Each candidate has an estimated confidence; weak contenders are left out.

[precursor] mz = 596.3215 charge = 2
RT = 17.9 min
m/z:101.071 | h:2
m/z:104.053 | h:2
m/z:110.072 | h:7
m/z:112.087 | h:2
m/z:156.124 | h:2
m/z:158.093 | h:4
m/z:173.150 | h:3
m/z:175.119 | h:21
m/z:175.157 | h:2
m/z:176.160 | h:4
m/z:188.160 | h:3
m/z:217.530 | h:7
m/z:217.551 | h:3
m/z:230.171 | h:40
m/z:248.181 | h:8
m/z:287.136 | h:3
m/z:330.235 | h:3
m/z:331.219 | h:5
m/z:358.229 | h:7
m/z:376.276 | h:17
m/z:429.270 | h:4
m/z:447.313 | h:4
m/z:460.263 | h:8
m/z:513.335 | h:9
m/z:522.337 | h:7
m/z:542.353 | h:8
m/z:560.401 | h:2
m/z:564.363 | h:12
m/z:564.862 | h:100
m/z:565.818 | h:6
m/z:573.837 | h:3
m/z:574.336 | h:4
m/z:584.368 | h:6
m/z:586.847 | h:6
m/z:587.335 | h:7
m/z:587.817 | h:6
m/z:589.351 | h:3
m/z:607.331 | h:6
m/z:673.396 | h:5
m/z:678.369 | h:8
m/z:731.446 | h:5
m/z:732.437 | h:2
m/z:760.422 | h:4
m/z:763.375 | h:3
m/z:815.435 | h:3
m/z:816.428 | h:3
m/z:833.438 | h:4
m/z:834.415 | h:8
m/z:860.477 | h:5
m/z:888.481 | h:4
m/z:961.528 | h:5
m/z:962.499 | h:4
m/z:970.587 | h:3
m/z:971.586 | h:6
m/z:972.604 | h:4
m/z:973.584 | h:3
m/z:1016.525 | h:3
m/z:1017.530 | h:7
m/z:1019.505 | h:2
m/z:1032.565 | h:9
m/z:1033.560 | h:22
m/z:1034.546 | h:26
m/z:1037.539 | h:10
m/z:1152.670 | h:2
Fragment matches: 230.171 = whole tag, 175.119 = y1, 542.353 = b3, 834.415 = y7, 358.229 = b1, 1017.530 = b7, 587.817 = parent-NH3^2, 673.396 = b4, 429.270 = b2, 158.093 = y1-NH3, 760.422 = b5, 888.481 = b6, 330.235 = a1, 763.375 = y6, 287.136 = y2-NH3, 104.053 = imm(M), 112.087 = imm(R-NH3), 101.071 = imm(Q)
Call: [+229.1629]-QALMSQER
Match confidence: 99%
Modified residues: a TMT 6/10/11-plex tag on the N-terminus
Formula: C46[13C]4H87N14[15N]O16S
Backbone bonds with an ion: 7 of 7
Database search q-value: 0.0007
Protein's organism: Rattus norvegicus
Precursor neutral mass: 1190.628 Da
Stretches of unproven order: none

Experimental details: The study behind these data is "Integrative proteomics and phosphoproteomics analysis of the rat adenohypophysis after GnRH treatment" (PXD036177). The sample material stems from Rattus norvegicus. Experimental condition: material: adenohypophysis; multiplexed conditions: negative control and GnRH (gonadorelin) treated. Proteolysis was carried out with trypsin. Instrument: Q Exactive HF; fragmentation: HCD.